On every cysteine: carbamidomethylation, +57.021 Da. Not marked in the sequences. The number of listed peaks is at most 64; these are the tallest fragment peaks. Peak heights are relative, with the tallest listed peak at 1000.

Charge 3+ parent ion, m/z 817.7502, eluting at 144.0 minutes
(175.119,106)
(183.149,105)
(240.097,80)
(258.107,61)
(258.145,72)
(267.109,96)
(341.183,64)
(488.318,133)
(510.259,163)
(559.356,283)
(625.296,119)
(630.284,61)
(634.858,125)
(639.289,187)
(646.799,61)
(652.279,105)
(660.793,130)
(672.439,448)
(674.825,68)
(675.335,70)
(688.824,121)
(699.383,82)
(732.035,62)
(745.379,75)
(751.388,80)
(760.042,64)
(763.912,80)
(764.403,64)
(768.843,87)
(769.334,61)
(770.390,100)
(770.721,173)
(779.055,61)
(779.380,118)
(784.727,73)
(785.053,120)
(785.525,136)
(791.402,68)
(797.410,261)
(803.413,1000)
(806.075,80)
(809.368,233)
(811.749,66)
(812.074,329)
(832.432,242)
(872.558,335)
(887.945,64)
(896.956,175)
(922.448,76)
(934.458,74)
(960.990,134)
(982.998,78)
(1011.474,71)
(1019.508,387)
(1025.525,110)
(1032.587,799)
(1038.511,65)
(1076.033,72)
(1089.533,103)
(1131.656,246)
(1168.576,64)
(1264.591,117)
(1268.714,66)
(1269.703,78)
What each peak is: 175.119 y1 +R, 488.318 y4 +SLL, 559.356 y5 +A, 672.439 y6 +L, 785.525 y7 +I, 872.558 y8 +S, 1032.587 y9 +C, 1131.656 y10 +V, 1268.714 y11 +H, 634.858 y11²⁺, 699.383 y12²⁺ +E, 832.432 y14²⁺ +HE, 896.956 y15²⁺ +E, 1025.525 y17²⁺ +EK, 770.390 y20³⁺ +GTT, 660.793 b11²⁺, 887.945 y15-H2O²⁺, 652.279 b11-NH3²⁺, 811.749 parent-H2O³⁺, 812.074 parent-NH3³⁺, 258.145 EK internal, 267.109 EH internal, 770.721 y20³⁺ M+1
Assignment: (+43.01)-VGTTEKEHEEHVCSILASLLR
Confidence in the match: confident, 99%
Runners-up: -
Modified residues: carbamylation on the N-terminus
Calculated mass: 2450.2224 Da
Error: +2.6 ppm
Explained intensity: 47%
Bond coverage: 14 of 20
Taxon: Homo sapiens
Residues whose order the peaks leave open: G2-T4, E5-K6, H8-E9, S18-L20

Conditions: Organism(s): Homo sapiens. Conditions of this sample: strain: LoVo. Digest: trypsin. Fragmentation used: HCD.